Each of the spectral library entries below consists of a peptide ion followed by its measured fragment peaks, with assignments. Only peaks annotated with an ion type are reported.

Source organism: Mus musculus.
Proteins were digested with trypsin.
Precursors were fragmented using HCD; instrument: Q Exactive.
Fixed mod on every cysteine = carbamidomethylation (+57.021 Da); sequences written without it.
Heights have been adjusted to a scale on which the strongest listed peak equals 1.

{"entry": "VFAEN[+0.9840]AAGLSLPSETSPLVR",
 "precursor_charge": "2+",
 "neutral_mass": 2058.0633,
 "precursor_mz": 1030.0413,
 "peaks": [[158.092, 0.03, "y1-NH3"], [175.118, 0.10, "y1"], [201.086, 0.08, "internal AE"], [201.122, 0.03, "internal LS"], [211.144, 0.04, "internal LP"], [219.112, 0.05, "internal FA"], [219.149, 0.10, "a2"], [247.143, 0.16, "b2"], [258.108, 0.04, "internal N[+0.9840]AA"], [298.102, 0.03, "internal AEN[+0.9840]-H2O"], [316.112, 0.04, "internal AEN[+0.9840]"], [318.180, 0.13, "b3"], [348.156, 0.04, "internal FAE"], [387.150, 0.06, "internal AEN[+0.9840]A"], [447.223, 0.04, "b4"], [484.323, 0.09, "y4"], [571.357, 0.05, "y5"], [615.275, 0.04, "b6-H2O"], [633.286, 0.03, "b6"], [672.403, 0.11, "y6"], [801.440, 0.03, "y7"], [888.475, 0.03, "y8"], [943.448, 0.03, "b10-H2O"], [985.528, 1.00, "y9"], [1056.536, 0.03, "b11-H2O"], [1098.612, 0.18, "y10"], [1185.644, 0.46, "y11"], [1298.735, 0.11, "y12"], [1337.747, 0.03, "y13-H2O"], [1355.752, 0.43, "y13"], [1426.784, 0.39, "y14"], [1497.826, 0.09, "y15"], [1612.853, 0.17, "y16"], [1741.890, 0.03, "y17"], [1812.941, 0.03, "y18"]]}
Posterior probability: 0.99